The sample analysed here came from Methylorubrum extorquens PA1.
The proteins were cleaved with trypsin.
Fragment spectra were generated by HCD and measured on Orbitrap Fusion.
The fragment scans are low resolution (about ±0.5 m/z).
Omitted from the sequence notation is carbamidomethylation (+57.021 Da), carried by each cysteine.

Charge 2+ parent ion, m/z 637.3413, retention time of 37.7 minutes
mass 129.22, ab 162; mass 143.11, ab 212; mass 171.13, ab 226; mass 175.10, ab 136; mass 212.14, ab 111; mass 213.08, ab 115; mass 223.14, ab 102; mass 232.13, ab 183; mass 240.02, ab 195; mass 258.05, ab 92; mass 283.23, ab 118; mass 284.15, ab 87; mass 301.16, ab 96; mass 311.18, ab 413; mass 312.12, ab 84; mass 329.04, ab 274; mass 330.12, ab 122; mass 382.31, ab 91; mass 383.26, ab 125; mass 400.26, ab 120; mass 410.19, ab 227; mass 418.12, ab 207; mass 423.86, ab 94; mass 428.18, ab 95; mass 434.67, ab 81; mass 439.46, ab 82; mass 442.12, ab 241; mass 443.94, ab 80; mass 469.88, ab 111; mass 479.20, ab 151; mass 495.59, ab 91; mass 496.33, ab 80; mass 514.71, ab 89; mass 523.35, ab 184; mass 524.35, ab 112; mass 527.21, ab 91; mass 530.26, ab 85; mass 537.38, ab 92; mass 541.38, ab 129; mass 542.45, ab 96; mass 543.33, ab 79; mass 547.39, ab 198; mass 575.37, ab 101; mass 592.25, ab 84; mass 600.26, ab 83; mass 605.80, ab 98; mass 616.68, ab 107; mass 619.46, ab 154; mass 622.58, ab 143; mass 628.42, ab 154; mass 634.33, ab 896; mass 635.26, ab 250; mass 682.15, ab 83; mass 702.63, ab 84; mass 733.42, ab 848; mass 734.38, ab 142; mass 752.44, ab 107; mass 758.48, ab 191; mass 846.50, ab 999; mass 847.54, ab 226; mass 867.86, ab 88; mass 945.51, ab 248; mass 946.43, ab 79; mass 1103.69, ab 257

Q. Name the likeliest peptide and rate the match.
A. VAGTVLVSEGEGR (0.99)

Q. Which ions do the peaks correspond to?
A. 846.50 is y8, 634.33 is y6, 733.42 is y7, 311.18 is b4-H2O, 1103.69 is y11, 635.26 is y6 13C, 945.51 is y9, 410.19 is b5-H2O, 847.54 is y8 13C, 171.13 is b2, 143.11 is a2, 418.12 is y4, 547.39 is y5, 523.35 is b6-H2O, 232.13 is y2, 628.42 is precursor-H2O 2+, 734.38 is y7 13C, 175.10 is y1, 541.38 is b6, 400.26 is a5 or y4-H2O, 301.16 is a4, 428.18 is b5, 423.86 is y8 2+, 530.26 is y5-NH3, 946.43 is y9 13C

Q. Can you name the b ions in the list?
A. b2, b5 and b6.

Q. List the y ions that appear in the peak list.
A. y1, y2, y4, y5, y6, y7, y8, y9 and y11.